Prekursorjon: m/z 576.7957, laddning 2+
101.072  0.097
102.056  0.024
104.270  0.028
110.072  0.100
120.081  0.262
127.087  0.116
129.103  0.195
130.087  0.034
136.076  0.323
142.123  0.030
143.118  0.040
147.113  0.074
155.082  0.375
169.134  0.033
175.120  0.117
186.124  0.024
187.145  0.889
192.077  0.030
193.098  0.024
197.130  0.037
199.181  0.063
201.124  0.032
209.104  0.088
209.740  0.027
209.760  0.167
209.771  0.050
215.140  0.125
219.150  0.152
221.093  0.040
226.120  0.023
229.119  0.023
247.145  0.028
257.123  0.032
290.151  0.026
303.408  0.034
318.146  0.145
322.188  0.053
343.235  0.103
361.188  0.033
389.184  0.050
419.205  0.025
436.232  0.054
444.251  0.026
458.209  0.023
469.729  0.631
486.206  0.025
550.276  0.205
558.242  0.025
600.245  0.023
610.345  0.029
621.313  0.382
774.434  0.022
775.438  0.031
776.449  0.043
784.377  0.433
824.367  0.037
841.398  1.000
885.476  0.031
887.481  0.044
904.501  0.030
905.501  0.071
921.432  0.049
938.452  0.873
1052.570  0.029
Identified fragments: 120.08 is imm F; 127.09 is internal PG-CO; 136.08 is imm Y; 155.08 is internal PG; 175.12 is y1; 187.15 is a2; 193.10 is internal GY-CO; 197.13 is b2-H2O; 215.14 is b2; 221.09 is internal GY; 318.15 is internal PGY; 322.19 is y2; 389.18 is internal PGYA; 419.21 is y3-NH3; 436.23 is y3; 469.73 is y8++; 550.28 is y4; 621.31 is y5; 784.38 is y6; 824.37 is y7-NH3; 841.40 is y7; 921.43 is y8-NH3; 938.45 is y8
Match: TIPGYANNFR (99%)
Modifications: none
Formula: C52H77N15O15
Calculated mass: 1151.5724 Da
Matched intensity: 75%
Organism: Drosophila melanogaster
Observed mass: 1151.577 Da
Termini: one end was not made by the enzyme

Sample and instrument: The sample material stems from Drosophila melanogaster. Protease: trypsin. Fragmentation used: HCD.